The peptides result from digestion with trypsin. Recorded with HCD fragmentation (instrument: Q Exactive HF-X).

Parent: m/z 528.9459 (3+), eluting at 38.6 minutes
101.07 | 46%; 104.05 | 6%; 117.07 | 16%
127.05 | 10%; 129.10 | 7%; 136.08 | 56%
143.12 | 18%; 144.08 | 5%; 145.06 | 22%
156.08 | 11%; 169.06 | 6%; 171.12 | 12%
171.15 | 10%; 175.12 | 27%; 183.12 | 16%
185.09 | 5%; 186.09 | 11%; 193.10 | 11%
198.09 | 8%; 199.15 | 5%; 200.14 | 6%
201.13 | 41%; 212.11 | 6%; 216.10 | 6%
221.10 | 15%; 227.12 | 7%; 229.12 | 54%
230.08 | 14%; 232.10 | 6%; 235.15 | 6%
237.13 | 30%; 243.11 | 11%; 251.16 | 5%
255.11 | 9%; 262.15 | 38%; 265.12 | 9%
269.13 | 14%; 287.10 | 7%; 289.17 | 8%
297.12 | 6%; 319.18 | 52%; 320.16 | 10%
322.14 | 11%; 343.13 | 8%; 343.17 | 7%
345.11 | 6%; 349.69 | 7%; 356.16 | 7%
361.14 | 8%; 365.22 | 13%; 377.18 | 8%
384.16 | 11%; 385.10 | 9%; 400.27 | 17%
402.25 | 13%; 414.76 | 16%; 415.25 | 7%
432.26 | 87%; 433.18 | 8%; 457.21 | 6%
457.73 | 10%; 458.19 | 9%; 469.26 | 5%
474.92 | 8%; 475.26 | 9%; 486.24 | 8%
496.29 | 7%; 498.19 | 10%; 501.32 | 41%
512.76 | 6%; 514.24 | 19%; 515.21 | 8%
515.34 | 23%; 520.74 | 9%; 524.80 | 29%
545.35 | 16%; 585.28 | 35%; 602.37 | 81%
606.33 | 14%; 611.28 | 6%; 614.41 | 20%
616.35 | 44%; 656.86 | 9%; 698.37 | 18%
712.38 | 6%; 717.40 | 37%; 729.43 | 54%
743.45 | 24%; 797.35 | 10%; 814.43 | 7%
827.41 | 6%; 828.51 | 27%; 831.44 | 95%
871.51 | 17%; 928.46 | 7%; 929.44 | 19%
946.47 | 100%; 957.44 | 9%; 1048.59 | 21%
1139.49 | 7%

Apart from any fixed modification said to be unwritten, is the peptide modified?
No, none to report.

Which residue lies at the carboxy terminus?
It is arginine (R).

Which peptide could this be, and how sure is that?
#1 GSQTYGYVLDTPKR, 99%

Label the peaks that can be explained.
136.08 (immonium Y), 729.43 (y6), 101.07 (immonium Q), 616.35 (y5), 501.32 (y4), 524.80 (y9^2+), 828.51 (y7), 175.12 (y1), 145.06 (b2), 1048.59 (y9), 400.27 (y3), 414.76 (y7^2+), 117.07 (a2), 606.33 (y10^2+), 365.22 (y6^2+), 322.14 (internal TYG), 384.16 (internal YGY), 127.05 (b2-H2O), 320.16 (internal GYV), 255.11 (b3-H2O), 656.86 (y11^2+), 356.16 (b4-H2O), 496.29 (y8^2+), 251.16 (y4^2+)
Probably mixed in: ANGAEVLINR (2+, m/z 528.80): 186.09 (b2), 243.11 (b3), 289.17 (y2), 402.25 (y3), 515.34 (y4), 614.41 (y5), 743.45 (y6), 871.51 (y8)